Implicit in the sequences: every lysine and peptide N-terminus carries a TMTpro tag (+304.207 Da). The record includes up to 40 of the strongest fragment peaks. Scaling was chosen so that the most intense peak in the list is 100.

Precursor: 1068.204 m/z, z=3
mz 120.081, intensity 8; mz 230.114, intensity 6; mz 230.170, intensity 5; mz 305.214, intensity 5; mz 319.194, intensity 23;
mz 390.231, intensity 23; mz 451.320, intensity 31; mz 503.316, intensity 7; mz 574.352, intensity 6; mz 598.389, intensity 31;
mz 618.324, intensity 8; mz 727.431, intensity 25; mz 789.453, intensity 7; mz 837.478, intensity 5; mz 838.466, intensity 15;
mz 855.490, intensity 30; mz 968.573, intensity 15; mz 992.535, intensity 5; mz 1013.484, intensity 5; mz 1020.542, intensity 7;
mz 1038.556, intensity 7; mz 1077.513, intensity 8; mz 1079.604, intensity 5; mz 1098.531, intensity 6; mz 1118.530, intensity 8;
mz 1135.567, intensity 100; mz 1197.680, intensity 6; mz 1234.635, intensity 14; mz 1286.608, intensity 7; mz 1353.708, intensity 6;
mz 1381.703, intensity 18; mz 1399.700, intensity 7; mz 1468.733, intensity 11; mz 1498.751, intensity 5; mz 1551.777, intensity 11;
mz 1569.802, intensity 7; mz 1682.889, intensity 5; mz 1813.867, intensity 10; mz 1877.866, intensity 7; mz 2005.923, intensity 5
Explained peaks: 451.320 = y1, 598.389 = y2, 727.431 = y3, 855.490 = y4, 968.573 = y5, 1197.680 = y7, 789.453 = b5, 1020.542 = b8, 1135.567 = b9, 1234.635 = b10, 1381.703 = b11, 1468.733 = b12, 1877.866 = b15, 2005.923 = b16, 837.478 = y4-H2O, 838.466 = y4-NH3, 1079.604 = y6-NH3, 1118.530 = b9-NH3, 1551.777 = b13-CH4SO, 1813.867 = b15-CH4SO, 1353.708 = a11, 230.114 = internal QT, 120.081 = imm. F, 305.214 = cleaved tag
Sequences that fit:
* RAGAEGSSN[Deamidated]VFSM[Oxidation]FDQTQIQEFK 99%
Chemical formula: C127[13C]14H218N32[15N]4O46S | Calculated monoisotopic mass: 3201.5898 Da | Matched intensity: 74% | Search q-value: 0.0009

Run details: Organism: Mus musculus. The sample: strain: C57BL/6J; genotype: wild type; mixed in run: ages 6, 15, 24 and 30 months. Proteins were proteolysed with trypsin. Mass spectrometer: Orbitrap Fusion Lumos.